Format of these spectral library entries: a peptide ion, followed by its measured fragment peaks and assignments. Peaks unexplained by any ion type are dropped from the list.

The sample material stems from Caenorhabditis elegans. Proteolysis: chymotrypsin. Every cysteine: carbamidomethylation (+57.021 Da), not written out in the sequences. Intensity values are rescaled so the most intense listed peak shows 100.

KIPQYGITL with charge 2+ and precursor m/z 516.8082
132.1022 43 y(1)
136.0760 9 Y immonium
214.1918 4 a(2)
215.1396 21 y(2)-18
224.1762 6 b(2)-18
233.1500 100 y(2)
242.1868 18 b(2)
254.1505 3 internal GIT-18
272.1611 4 internal GIT
334.1769 5 internal YGI
349.1513 6 internal QYG
385.2455 4 y(4)-18
389.1830 40 internal PQY
435.2252 9 internal YGIT
446.2047 61 internal PQYG
450.2721 3 b(4)-17
462.2353 5 internal QYGI
467.2990 11 b(4)
548.3096 4 y(5)-18
559.2891 69 internal PQYGI
566.3203 4 y(5)
659.3889 13 a(6)
660.3361 15 internal PQYGIT
670.3577 7 b(6)-17
687.3845 30 b(6)
772.4733 26 a(7)
773.4201 7 y(7)-18
782.4575 4 b(7)-18
791.4310 7 y(7)
800.4678 18 b(7)
873.5209 5 a(8)
883.5048 5 b(8)-18
901.5160 6 b(8)
How sure: secure, 99%

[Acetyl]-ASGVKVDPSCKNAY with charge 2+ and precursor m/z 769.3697
133.0435 7 C(cam) immonium
136.0760 13 Y immonium
158.0928 11 internal NA-28
173.0923 7 a(2)
183.0767 13 b(2)-18
185.0921 6 internal PS
186.0876 17 internal NA
228.1716 10 internal VK
240.0983 63 b(3)-18
258.1089 87 b(3)
289.1338 17 internal CK
314.1855 7 internal KNA
329.1826 25 a(4)
343.1980 25 internal KVD
345.1237 10 internal PSC
357.1775 44 b(4)
473.2181 13 internal PSCK
495.2559 16 y(4)
566.3295 8 b(6)-18
584.3417 39 b(6)
587.2620 17 internal PSCKN
658.3000 17 internal PSCKNA
699.3691 100 b(7)
742.3160 8 y(6)
822.3480 18 y(7)-17
839.3730 39 y(7)
865.4408 8 b(9)-18
1043.4908 22 b(10)
1171.5883 15 b(11)
1181.5735 16 y(10)
1267.6129 16 b(12)-18
1285.6219 15 b(12)
How sure: secure, 99%

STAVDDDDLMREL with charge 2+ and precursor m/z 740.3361
143.1181 12 internal AV-28
161.0923 8 a(2)
171.0767 40 b(2)-18
171.1131 7 internal AV
189.0873 11 b(2)
242.1139 59 b(3)-18
260.1247 16 b(3)
286.1402 3 internal AVD
331.1981 6 a(4)
346.0888 3 internal DDD
359.1931 2 b(4)
400.2203 3 y(3)-17
417.2469 10 y(3)
461.1155 4 internal DDDD
530.2738 2 y(4)-18
548.2873 15 y(4)
661.3718 28 y(5)
759.3739 2 y(6)-17
776.3983 23 y(6)
891.4258 24 y(7)
1006.4521 41 y(8)
1103.4724 5 y(9)-18
1121.4791 100 y(9)
1202.5336 2 y(10)-18
1220.5488 37 y(10)
1291.5847 24 y(11)
How sure: secure, 99%

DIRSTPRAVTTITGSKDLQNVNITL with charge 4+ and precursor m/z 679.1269
186.1242 15 internal NV-28
200.1394 15 internal NI-28
214.1188 17 internal NV
228.1344 12 internal NI
233.1498 100 y(2)
242.1501 9 internal LQ
471.6028 10 b(13)^3+
590.8253 9 b(11)-18^2+
833.9667 15 b(16)-18^2+
891.9794 17 b(17)-17^2+
1012.5474 10 y(9)-17
1184.6404 10 b(22)^2+
1198.6565 52 b(11)
1311.7413 62 b(12)
1412.7889 34 b(13)
1469.8066 35 b(14)
1528.8492 10 a(15)
1538.8330 16 b(15)-18
1556.8497 58 b(15)
1684.9396 22 b(16)
1799.9707 36 b(17)
1895.0400 10 b(18)-18
1913.0535 21 b(18)
2023.0953 13 b(19)-18
2041.1206 25 b(19)
2138.1372 28 b(20)-17
2155.1565 35 b(20)
2226.2332 25 a(21)
2237.2065 29 b(21)-17
2254.2314 37 b(21)
2351.2458 33 b(22)-17
2368.2673 41 b(22)
2481.3542 11 b(23)
How sure: secure, 99%

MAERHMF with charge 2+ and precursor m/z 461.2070
102.0551 5 E immonium
104.0531 100 M immonium
110.0715 13 H immonium
112.0872 5 R-17 immonium
120.0812 40 F immonium
166.0866 21 y(1)
175.0903 36 a(2)
203.0854 11 b(2)
269.1074 9 internal HM
286.1518 10 internal ER
297.1274 10 y(2)
332.1284 4 b(3)
357.1887 19 internal AER
423.2096 5 internal ERH
434.1856 15 y(3)
488.2296 75 b(4)
494.2483 17 internal AERH
554.2518 3 internal ERHM
590.2877 17 y(4)
597.2939 78 a(5)
608.2629 10 b(5)-17
625.2883 92 b(5)
701.3204 4 y(5)-18
719.3300 38 y(5)
773.3424 7 y(6)-17
790.3668 99 y(6)
How sure: secure, 99%